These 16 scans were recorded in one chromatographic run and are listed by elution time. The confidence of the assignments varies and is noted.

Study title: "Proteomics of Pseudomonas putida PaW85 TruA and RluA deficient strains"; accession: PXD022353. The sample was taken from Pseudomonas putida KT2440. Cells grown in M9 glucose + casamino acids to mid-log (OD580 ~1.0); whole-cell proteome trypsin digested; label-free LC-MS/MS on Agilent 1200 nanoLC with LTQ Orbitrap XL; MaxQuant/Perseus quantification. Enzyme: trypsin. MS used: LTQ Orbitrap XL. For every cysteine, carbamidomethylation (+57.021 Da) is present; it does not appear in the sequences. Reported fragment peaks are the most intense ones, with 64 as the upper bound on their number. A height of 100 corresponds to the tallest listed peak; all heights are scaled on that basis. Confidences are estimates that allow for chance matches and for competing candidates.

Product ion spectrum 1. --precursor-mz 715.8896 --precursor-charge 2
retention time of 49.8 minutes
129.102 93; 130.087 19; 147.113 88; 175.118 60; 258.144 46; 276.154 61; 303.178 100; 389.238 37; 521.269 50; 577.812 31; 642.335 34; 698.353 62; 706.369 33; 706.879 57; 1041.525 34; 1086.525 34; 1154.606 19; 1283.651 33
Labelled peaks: {"y1-H2O": 129.102, "y1-NH3": 130.087, "y1": 147.113, "y2-H2O": 258.144, "y2": 276.154, "y3": 389.238, "b9(2+)": 521.269, "b10(2+)": 577.812, "b11(2+)": 642.335, "parent-H2O(2+)": 706.369, "parent-NH3(2+)": 706.879, "b9": 1041.525, "b10": 1154.606, "b11": 1283.651}
Sequence: KREEALNAELEK with an M+1 precursor
Est. probability: 75%
Runners-up: none close
Neutral mass: 1429.765 Da (M+1 peak)

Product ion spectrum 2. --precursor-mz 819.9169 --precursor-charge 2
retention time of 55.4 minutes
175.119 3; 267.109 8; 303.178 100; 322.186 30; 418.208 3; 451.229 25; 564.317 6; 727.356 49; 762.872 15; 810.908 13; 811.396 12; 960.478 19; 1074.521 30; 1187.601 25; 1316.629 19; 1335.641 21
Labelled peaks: {"y1": 175.119, "internal HE": 267.109, "y2": 303.178, "b3": 322.186, "y3": 418.208, "b4": 451.229, "b5": 564.317, "y12(2+)": 727.356, "y13(2+)": 762.872, "parent-NH3(2+)": 810.908, "y8": 960.478, "y9": 1074.521, "y10": 1187.601, "y11": 1316.629, "b12": 1335.641}
Sequence: LAHELNGELKDDQR with an M+1 precursor
Est. probability: 99%
Runners-up: none close
Monoisotopic mass: 1636.8169 Da | Explained intensity: 97% | Neutral mass: 1637.819 Da (M+1 peak) | Order not fixed by the main ion series: G7-D11

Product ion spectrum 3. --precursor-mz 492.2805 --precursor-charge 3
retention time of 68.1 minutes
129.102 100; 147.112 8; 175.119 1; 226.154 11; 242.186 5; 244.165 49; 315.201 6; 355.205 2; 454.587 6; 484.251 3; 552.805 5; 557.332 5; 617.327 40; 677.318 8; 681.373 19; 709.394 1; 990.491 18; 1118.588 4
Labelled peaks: {"y1-H2O": 129.102, "y1": 147.112, "y2-H2O": 226.154, "b2": 242.186, "y2": 244.165, "y3": 315.201, "y11(3+)": 454.587, "y9(2+)": 552.805, "y5": 557.332, "y10(2+)": 617.327, "y11(2+)": 681.373}
Sequence: LKEIYRN[Deamidated]EIAPK
Est. probability: 95%
Runners-up: none close
Monoisotopic mass: 1473.8191 Da | Explained intensity: 87% | Neutral mass: 1473.820 Da | Order not fixed by the main ion series: I4-N7, E8-I9

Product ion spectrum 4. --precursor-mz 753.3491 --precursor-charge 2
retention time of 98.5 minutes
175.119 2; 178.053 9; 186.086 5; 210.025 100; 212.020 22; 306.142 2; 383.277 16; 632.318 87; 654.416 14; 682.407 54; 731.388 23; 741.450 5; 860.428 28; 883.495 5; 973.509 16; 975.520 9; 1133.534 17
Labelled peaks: {"y1": 175.119, "b2": 186.086, "y5": 632.318, "y6": 731.388, "y7": 860.428, "y8": 973.509, "y9": 1133.534}
Sequence: ANGECLEVPVTCR with an M+1 precursor
Est. probability: 99%
Runners-up: none close
Monoisotopic mass: 1503.6810 Da | Explained intensity: 43% | Neutral mass: 1504.684 Da (M+1 peak) | Order not fixed by the main ion series: A1-N2, G3-E4, P9-C12

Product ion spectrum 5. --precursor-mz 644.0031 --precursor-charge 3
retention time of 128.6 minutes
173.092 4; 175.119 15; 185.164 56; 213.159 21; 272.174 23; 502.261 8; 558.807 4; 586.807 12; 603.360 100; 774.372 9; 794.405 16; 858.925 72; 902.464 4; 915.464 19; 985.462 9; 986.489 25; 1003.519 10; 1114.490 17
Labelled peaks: {"y1": 175.119, "a2": 185.164, "b2": 213.159, "y5": 603.360, "y13(2+)": 794.405, "y14(2+)": 858.925, "y15(2+)": 915.464}
Sequence: VLEAFRHEQTDPAIFR with an M+1 precursor
Est. probability: 65%
Runners-up: VIEAFRHEQTDPAIFR with an M+1 precursor (25%)
Neutral mass: 1928.987 Da (M+1 peak)

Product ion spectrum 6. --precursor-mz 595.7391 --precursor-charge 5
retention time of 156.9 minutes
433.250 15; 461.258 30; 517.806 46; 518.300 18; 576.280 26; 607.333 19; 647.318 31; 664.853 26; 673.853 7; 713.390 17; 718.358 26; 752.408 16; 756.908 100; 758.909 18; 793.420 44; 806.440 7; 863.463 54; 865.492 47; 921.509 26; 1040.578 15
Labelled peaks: {"y9-H2O(2+)": 517.806, "b10(2+)": 518.300, "y13(2+)": 713.390, "y14(2+)": 756.908, "y15(2+)": 806.440, "y16(2+)": 863.463}
Sequence: GLIEARPLGQIVNVSSGQTHSLREVIAK with an M+2 precursor
Est. probability: 60%
Runners-up: none close
Neutral mass: 2973.659 Da (M+2 peak)

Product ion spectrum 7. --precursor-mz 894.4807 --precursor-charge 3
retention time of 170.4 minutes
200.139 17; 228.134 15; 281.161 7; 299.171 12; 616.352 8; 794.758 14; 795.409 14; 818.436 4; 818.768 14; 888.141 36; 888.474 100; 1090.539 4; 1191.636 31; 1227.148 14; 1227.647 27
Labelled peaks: {"a2": 200.139, "b2": 228.134, "b3-H2O": 281.161, "b3": 299.171, "y5": 616.352, "y22(3+)": 794.758, "y23(3+)": 818.436, "y23(3+)+i": 818.768, "parent-H2O(3+)": 888.141, "parent-NH3(3+)": 888.474, "y9": 1090.539, "y22(2+)": 1191.636, "y23(2+)": 1227.148, "y23(2+)+i": 1227.647}
Sequence: QVAPADKIIGVAQGNKEMVDVVGWR with an M+1 precursor
Est. probability: 55%
Runners-up: none close
Neutral mass: 2680.420 Da (M+1 peak)

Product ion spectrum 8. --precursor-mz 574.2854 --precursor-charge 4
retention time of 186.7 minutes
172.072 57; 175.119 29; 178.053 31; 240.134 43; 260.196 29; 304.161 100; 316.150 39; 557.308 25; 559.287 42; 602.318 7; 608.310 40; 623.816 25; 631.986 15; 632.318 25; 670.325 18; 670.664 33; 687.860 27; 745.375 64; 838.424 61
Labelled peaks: {"b2": 172.072, "y1": 175.119, "y2": 304.161, "y14(3+)": 559.287, "y15(3+)": 608.310, "y10(2+)": 623.816, "y16(3+)": 631.986, "y16(3+)+i": 632.318, "y17(3+)": 670.325, "y17(3+)+i": 670.664, "y11(2+)": 687.860, "y12(2+)": 745.375, "y14(2+)": 838.424}
Sequence: GNLDAFSVDKLQAMVERDER with an M+1 precursor
Est. probability: 99%
Runners-up: none close
Monoisotopic mass: 2292.1168 Da | Explained intensity: 76% | Neutral mass: 2293.112 Da (M+1 peak) | Order not fixed by the main ion series: G1-N2, S7-V8, L11-D18

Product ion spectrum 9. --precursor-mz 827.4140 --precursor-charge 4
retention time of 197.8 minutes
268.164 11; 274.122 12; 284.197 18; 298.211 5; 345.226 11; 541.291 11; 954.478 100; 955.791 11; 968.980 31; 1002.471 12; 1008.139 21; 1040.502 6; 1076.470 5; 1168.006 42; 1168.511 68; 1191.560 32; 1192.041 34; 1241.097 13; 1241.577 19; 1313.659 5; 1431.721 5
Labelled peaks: {"b3": 284.197, "y3": 345.226, "y25(3+)": 954.478, "y20(2+)": 1191.560, "y21(2+)": 1241.097, "y11": 1431.721}
Sequence: AVLCPGLLVSFEDKASGEKVEWHYEDGLR with an M+2 precursor
Est. probability: 40%
Runners-up: AVLCPGLLVSFEDKGTGEKVEWHYEDGLR with an M+2 precursor (15%)
Neutral mass: 3305.627 Da (M+2 peak)

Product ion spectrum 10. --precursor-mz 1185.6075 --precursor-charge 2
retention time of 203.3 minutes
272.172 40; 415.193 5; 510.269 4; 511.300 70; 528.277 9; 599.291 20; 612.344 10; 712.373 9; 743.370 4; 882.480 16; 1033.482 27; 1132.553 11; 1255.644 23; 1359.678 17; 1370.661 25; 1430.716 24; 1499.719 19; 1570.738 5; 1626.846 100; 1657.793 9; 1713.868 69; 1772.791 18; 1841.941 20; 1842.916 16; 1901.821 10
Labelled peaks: {"y2": 272.172, "b5": 415.193, "b6-H2O": 510.269, "y5": 511.300, "b6": 528.277, "y6": 612.344, "b8": 743.370, "y9": 1033.482, "y10": 1132.553, "y12": 1359.678, "y13": 1430.716, "y15": 1626.846, "y16": 1713.868, "y17": 1841.941}
Sequence: TAGGQLQSPVANLVCNFTPAAPR with an M+1 precursor
Est. probability: 99%
Runners-up: none close
Monoisotopic mass: 2368.1958 Da | Explained intensity: 70% | Neutral mass: 2369.200 Da (M+1 peak) | Order not fixed by the main ion series: T1-Q5, P9-V10, N12-L13, C15-F17, P19-A21, P22-R23

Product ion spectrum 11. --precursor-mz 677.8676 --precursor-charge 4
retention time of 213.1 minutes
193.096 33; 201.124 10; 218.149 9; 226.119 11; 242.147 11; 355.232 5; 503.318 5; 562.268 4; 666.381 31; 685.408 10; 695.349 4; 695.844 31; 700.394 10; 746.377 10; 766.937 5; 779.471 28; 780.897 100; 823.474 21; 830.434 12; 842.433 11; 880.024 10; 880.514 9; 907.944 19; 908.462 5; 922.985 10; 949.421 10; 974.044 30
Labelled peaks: {"y2-NH3": 201.124, "y2": 218.149, "b2-H2O": 226.119, "y5": 503.318, "b5": 562.268, "y6": 666.381, "y14(2+)": 766.937, "y7": 779.471, "y15(2+)": 823.474, "b23(3+)": 830.434, "b16(2+)": 842.433, "y16(2+)": 880.024, "b17(2+)": 907.944, "y18(2+)": 974.044}
Sequence: DKFGNPTGMLIARPNAMILYATLAK with an M+2 precursor
Est. probability: 90%
Runners-up: none close
Monoisotopic mass: 2705.4397 Da | Explained intensity: 46% | Neutral mass: 2707.441 Da (M+2 peak) | Order not fixed by the main ion series: D1-N5, P6-T7, G8-M9, A12-A16, A21-L23, A24-K25

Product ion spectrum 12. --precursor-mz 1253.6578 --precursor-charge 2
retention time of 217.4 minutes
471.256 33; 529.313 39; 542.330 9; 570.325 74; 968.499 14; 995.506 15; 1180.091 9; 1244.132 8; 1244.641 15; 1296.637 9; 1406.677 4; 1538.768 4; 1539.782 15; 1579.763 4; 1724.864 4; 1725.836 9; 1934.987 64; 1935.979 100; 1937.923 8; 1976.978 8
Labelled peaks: {"b4": 471.256, "y4": 529.313, "a5": 542.330, "b5": 570.325, "y8": 995.506, "parent-NH3(2+)": 1244.132, "parent-NH3(2+)+i": 1244.641, "y11": 1296.637, "y13": 1538.768, "y13+i": 1539.782, "b16": 1724.864, "y17": 1934.987, "y17+i": 1935.979}
Sequence: LNKDVPIADIEGMISQHNPWVK with an M+2 precursor
Est. probability: 40%
Runners-up: LNKDVPLADIEGMISQHNPWVK with an M+2 precursor (40%)
Neutral mass: 2505.301 Da (M+2 peak)

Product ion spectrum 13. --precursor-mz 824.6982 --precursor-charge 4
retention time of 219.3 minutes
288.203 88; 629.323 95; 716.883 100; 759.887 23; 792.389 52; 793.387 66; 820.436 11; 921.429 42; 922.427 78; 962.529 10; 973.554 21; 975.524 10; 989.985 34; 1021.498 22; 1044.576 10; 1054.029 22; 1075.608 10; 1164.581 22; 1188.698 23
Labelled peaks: {"y2": 288.203, "y13-NH3(2+)": 759.887, "b8": 962.529, "y8": 973.554, "y17(2+)": 989.985, "y9": 1044.576, "y18(2+)": 1054.029, "b9": 1075.608, "b10": 1188.698}
Sequence: RVLTVEYTLLKDVNDQPEHAAQMIELLR with an M+1 precursor
Est. probability: 90%
Runners-up: none close
Monoisotopic mass: 3293.7442 Da | Explained intensity: 33% | Neutral mass: 3294.764 Da (M+1 peak) | Order not fixed by the main ion series: R1-T8, D12-H19, A21-L26, L27-R28

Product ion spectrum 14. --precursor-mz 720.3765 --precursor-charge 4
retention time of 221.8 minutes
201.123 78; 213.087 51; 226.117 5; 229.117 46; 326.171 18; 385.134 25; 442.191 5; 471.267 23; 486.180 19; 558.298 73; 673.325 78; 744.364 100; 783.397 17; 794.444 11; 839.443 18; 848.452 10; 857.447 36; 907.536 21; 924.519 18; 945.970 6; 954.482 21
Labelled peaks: {"internal SL": 201.123, "internal PD": 213.087, "internal PQ": 226.117, "internal DI": 229.117, "internal PDI": 326.171, "y4": 471.267, "y5": 558.298, "y6": 673.325, "y7": 744.364, "b14-NH3(2+)": 783.397, "y8-H2O": 839.443, "b15(2+)": 848.452, "y8": 857.447, "b17-NH3(2+)": 945.970, "b17(2+)": 954.482}
Sequence: QKFPDIGWHSLSVSLPDLLADSPQAR with an M+1 precursor
Est. probability: 70%
Runners-up: QKFPDVGWHSLSLSLPDLLADSPQAR with an M+1 precursor (15%)
Neutral mass: 2877.477 Da (M+1 peak)

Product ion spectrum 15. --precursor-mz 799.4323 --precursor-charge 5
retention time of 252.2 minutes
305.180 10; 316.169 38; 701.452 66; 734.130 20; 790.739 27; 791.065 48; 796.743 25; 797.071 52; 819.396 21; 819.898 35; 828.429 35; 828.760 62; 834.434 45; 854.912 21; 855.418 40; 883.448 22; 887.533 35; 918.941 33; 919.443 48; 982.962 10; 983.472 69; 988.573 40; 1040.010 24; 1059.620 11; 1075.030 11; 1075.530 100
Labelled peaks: {"y3": 305.180, "y7": 701.452, "b22(3+)": 796.743, "b22(3+)+i": 797.071, "b23(3+)": 834.434, "b24(3+)": 883.448, "y8": 887.533, "y9": 988.573, "y10": 1059.620}
Sequence: DALIRDKISTGNWQPHLGNSPSLFVNAATWGLLLTGK with an M+2 precursor
Est. probability: 55%
Runners-up: none close
Neutral mass: 3992.125 Da (M+2 peak)

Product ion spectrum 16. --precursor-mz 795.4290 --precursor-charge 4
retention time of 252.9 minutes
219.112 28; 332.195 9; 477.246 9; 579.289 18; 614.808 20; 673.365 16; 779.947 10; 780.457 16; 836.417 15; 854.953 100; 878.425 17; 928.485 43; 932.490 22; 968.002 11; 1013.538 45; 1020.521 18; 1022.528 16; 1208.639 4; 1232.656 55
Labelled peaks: {"b2": 219.112, "b3": 332.195, "internal PLEH": 477.246, "y7": 673.365, "y8": 836.417, "y16(2+)": 854.953, "y17(2+)": 928.485, "y19(2+)": 1013.538, "b10-H2O": 1020.521, "y10": 1022.528, "b12": 1208.639, "y12": 1232.656}
Sequence: FALLNTAGYSLGLFPLEHPLSVYGANNLGK with an M+2 precursor
Est. probability: 90%
Runners-up: none close
Monoisotopic mass: 3175.6706 Da | Explained intensity: 76% | Neutral mass: 3177.687 Da (M+2 peak) | Order not fixed by the main ion series: F1-A2, L4-L11, P15-H18, P19-L20, S21-V22, G24-K30